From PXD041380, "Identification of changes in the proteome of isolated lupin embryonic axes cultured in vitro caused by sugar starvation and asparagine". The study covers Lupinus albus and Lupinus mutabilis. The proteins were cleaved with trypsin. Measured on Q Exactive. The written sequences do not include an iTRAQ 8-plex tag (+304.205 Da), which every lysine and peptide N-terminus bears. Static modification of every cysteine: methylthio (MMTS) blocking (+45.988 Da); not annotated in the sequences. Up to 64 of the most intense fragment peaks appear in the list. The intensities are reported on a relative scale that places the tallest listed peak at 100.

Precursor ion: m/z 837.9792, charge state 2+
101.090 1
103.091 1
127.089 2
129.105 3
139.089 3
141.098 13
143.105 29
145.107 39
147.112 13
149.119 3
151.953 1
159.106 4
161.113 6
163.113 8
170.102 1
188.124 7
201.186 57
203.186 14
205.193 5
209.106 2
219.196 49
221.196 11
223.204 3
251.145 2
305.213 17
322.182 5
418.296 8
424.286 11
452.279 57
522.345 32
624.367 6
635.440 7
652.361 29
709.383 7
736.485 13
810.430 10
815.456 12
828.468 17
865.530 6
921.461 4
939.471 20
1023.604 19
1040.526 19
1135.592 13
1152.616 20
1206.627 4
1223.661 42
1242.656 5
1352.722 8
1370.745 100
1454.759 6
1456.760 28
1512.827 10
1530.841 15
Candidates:
1) FAEGTETIAK	99%
Formula: C61[13C]14H123N17[15N]2O23; Mass error: -0.7 ppm; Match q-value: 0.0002; Measured neutral mass: 1673.944 Da
Interpreted peaks:
101.090 1 ?
103.091 1 ?
127.089 2 ?
129.105 3 ?
139.089 3 ?
141.098 13 ?
143.105 29 ?
145.107 39 ?
147.112 13 ?
149.119 3 ?
151.953 1 ?
159.106 4 ?
161.113 6 ?
163.113 8 ?
170.102 1 ?
188.124 7 ?
201.186 57 ?
203.186 14 ?
205.193 5 ?
209.106 2 ?
219.196 49 ?
221.196 11 ?
223.204 3 ?
251.145 2 ?
305.213 17 cleaved tag
322.182 5 ?
418.296 8 ?
424.286 11 a1
452.279 57 b1
522.345 32 ?
624.367 6 a3
635.440 7 y3
652.361 29 b3
709.383 7 b4
736.485 13 y4
810.430 10 b5
815.456 12 ?
828.468 17 ?
865.530 6 y5
921.461 4 b6-18
939.471 20 b6
1023.604 19 y7
1040.526 19 b7
1135.592 13 b8-18
1152.616 20 ?
1206.627 4 b9-18
1223.661 42 y9
1242.656 5 ?
1352.722 8 ?
1370.745 100 ?
1454.759 6 ?
1456.760 28 ?
1512.827 10 ?
1530.841 15 ?